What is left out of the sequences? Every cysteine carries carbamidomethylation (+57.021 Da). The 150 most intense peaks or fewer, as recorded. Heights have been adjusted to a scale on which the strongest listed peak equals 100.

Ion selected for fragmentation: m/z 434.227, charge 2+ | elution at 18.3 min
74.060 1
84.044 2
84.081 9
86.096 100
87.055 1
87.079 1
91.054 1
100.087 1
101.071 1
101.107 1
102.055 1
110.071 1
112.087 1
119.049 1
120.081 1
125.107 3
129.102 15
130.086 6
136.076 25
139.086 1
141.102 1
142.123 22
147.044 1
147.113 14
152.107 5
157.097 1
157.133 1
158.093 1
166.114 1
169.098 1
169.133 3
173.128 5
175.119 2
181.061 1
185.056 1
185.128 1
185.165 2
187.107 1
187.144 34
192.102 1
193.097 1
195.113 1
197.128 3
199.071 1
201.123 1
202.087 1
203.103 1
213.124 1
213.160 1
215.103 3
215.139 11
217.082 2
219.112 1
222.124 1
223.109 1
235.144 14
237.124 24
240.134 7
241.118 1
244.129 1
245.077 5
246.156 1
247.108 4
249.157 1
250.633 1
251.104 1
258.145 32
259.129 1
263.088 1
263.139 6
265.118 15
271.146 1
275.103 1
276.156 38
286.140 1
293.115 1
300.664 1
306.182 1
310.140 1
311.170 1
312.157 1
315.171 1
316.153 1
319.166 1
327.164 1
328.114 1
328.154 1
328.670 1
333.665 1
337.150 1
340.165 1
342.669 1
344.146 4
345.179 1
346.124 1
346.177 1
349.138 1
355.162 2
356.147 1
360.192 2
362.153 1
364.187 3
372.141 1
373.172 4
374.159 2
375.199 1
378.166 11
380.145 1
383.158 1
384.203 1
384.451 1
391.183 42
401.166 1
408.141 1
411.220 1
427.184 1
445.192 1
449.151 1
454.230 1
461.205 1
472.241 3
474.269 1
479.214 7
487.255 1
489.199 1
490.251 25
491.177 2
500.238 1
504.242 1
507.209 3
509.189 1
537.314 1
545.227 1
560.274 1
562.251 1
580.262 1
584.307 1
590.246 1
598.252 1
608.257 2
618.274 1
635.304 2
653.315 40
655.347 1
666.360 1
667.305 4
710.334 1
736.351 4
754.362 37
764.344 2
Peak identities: y1+ = 147.113; y2+ = 276.156; y3+ = 391.183; y4+ = 490.251; y5+ = 653.315; y5++ = 327.164; y6+ = 754.362; b2+ = 215.139; y1-H2O+ = 129.102; y1-NH3+ = 130.086; y2-H2O+ = 258.145; y2-NH3+ = 259.129; y3-H2O+ = 373.172; y3-NH3+ = 374.159; y4-H2O+ = 472.241; y5-H2O+ = 635.304; y6-H2O+ = 736.351; b2-H2O+ = 197.128; b3-H2O+ = 360.192; a2+ = 187.144; internal VD-CO = 187.107; internal VD = 215.103; internal DE-CO = 217.082; internal YV-CO = 235.144; internal TY-CO = 237.124; internal DE = 245.077; internal TY-H2O = 247.108; internal YV = 263.139; internal TY = 265.118; internal VDE = 344.146; internal TYV-H2O = 346.177; internal TYV = 364.187; internal YVD = 378.166; internal TYVD = 479.214; internal YVDE = 507.209; T immonium = 74.060; E-H2O immonium = 84.044; K-NH3 immonium = 84.081; L/I immonium = 86.096; K immonium = 101.107; E immonium = 102.055; Y immonium = 136.076
Top hit: ITYVDEK
Probability: 99%
Runners-up: nothing close
Theoretical neutral mass: 866.4385 Da
Bond coverage: 6 of 6
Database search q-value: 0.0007

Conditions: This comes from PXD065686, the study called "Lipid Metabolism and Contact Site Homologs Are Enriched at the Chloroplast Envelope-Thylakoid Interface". Sample species: Lathyrus oleraceus. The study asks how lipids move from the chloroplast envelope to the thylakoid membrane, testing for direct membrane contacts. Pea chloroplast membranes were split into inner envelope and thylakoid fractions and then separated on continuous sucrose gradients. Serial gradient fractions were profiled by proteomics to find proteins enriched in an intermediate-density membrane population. The sample: material: chloroplast membrane fraction; extract: sucrose gradient membrane fraction, in-gel tryptic digest. Cleavage enzyme: trypsin. Recorded on Orbitrap Eclipse.